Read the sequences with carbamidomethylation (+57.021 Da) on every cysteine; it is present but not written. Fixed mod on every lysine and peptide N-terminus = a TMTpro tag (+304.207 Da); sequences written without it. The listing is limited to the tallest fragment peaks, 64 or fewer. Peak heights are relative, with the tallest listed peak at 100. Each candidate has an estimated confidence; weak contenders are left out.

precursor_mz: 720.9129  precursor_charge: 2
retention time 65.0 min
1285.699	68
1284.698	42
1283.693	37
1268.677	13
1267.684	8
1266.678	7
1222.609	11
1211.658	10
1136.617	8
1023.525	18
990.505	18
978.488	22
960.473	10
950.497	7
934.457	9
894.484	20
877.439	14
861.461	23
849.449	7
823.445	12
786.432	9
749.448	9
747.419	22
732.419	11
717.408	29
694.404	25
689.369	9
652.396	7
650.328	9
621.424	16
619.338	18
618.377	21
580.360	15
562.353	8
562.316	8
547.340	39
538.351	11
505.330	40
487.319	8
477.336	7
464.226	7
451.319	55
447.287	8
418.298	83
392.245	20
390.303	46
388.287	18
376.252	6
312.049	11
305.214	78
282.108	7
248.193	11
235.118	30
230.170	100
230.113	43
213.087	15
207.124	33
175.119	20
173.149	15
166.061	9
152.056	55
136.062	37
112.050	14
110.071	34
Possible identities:
- IEAENEK (55%)
- LEAENEK (40%)
Peak annotations (first sequence):
| m/z | ion |
|---|---|
| 451.32 | y1 |
| 580.36 | y2 |
| 694.40 | y3 |
| 823.45 | y4 |
| 894.48 | y5 |
| 1023.53 | y6 |
| 418.30 | b1 |
| 547.34 | b2 |
| 618.38 | b3 |
| 747.42 | b4 |
| 861.46 | b5 |
| 990.51 | b6 |
| 562.35 | y2-H2O |
| 390.30 | a1 |
| 305.21 | cleaved tag |

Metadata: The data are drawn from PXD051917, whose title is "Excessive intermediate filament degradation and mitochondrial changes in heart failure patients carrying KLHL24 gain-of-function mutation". The biological material was derived from Homo sapiens. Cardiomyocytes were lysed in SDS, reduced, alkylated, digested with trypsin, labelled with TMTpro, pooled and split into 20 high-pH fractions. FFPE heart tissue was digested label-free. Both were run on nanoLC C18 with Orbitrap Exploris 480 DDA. Peptides were generated by digestion with trypsin. Fragment spectra were generated by HCD and measured on Orbitrap Exploris 480.